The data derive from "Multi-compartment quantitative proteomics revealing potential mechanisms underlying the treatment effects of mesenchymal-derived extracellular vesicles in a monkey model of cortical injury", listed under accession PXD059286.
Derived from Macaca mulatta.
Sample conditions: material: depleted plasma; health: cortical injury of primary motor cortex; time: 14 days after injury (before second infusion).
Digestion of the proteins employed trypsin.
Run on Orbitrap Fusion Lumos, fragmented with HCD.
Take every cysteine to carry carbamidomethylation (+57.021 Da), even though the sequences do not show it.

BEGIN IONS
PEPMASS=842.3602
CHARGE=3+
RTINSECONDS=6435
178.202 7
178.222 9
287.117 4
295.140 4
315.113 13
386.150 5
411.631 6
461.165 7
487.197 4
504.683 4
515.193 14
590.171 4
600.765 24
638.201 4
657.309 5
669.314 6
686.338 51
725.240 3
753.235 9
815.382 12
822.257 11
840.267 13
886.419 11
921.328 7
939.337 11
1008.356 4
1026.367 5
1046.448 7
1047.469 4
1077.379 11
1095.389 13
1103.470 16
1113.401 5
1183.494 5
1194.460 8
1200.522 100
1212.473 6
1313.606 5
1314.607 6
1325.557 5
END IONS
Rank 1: DPCGCYSVSSVLPGCAEPWNNR [98%]
Calculated monoisotopic mass: 2524.0570 Da | Error: +0.7 ppm | Bonds covered: 13 of 21 | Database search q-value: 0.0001
Assignments:
mz,ion
1200.522,y10
686.338,y5
600.765,y10^2+
1103.470,y9
515.193,PGCAE internal
315.113,PCG internal
1095.389,b10-H2O
840.267,b7
815.382,y6
822.257,b7-H2O
939.337,b8
886.419,y7
753.235,b6
1194.460,b11-H2O
921.328,b8-H2O
1046.448,y8
1212.473,b11
1314.607,y11 M+1
669.314,y5-NH3
1183.494,y10-NH3
1113.401,b10
1313.606,y11
386.150,PGCA internal
1325.557,b12
657.309,y11^2+
1026.367,b9
590.171,b5
1008.356,b9-H2O
725.240,a6